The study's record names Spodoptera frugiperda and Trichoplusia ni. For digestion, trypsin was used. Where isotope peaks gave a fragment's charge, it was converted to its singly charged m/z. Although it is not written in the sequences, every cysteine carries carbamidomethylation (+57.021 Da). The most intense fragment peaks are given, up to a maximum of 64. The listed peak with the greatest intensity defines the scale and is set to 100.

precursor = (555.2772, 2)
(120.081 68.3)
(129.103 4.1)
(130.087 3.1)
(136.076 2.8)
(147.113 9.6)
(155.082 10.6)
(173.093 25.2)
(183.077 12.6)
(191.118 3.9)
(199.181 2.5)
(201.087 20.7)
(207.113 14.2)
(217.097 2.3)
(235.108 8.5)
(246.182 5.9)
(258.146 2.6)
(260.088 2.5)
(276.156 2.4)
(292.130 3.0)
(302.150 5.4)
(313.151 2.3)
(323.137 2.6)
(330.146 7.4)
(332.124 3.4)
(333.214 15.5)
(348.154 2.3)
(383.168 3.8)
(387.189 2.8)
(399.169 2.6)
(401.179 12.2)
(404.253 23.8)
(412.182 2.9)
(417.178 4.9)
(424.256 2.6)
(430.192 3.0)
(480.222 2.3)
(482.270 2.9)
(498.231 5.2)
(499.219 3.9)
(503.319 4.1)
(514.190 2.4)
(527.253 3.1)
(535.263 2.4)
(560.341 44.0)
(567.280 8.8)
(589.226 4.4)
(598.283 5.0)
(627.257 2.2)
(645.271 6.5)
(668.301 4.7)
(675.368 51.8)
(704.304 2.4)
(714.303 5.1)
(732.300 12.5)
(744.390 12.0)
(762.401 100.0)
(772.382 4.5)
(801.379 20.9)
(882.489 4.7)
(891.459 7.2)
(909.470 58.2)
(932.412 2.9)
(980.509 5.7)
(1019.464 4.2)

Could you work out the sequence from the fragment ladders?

From precursor m/z 555.2772 and charge 2+, the neutral mass comes to 1108.540 Da.

Series: y; read from: C-terminus; start: water plus a proton (19.018):
y1 147.113: +128.095 = K
y2 246.182: +99.069 = V
y3 333.214: +87.032 = S
y4 404.253: +71.039 = A
y5 503.319: +99.066 = V
y6 560.341: +57.022 = G
y7 675.368: +115.027 = D
y8 762.401: +87.033 = S
y9 909.470: +147.069 = F
y10 980.509: +71.039 = A
Last y ion to whole peptide (MH+): 129.04 = E

The b-ion series, read from the N-terminus, with a start of 1.007 (one proton):
b2 201.087: +200.080 = a gap, perhaps A + E
b3 348.154: +147.067 = F

EAFSDGVASVK, calculated mass 1108.540 Da, is the peptide that was matched.

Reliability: 0.99
Fragment ions:
- y8+, 762.401
- F immonium, 120.081
- y9+, 909.470
- y7+, 675.368
- y6+, 560.341
- a2+, 173.093
- y4+, 404.253
- b2+, 201.087
- y3+, 333.214
- internal FS-CO, 207.113
- b2-H2O+, 183.077
- y8-H2O+, 744.390
- y1+, 147.113
- internal FS, 235.108
- b3-H2O+, 330.146
- y9-H2O+, 891.459
- y2+, 246.182
- y10+, 980.509
- b4-H2O+, 417.178
- b6-H2O+, 589.226
- y5+, 503.319
- y1-H2O+, 129.103
- y1-NH3+, 130.087
- internal VAS, 258.146
- internal SDG, 260.088
- internal FS-H2O, 217.097
- b3+, 348.154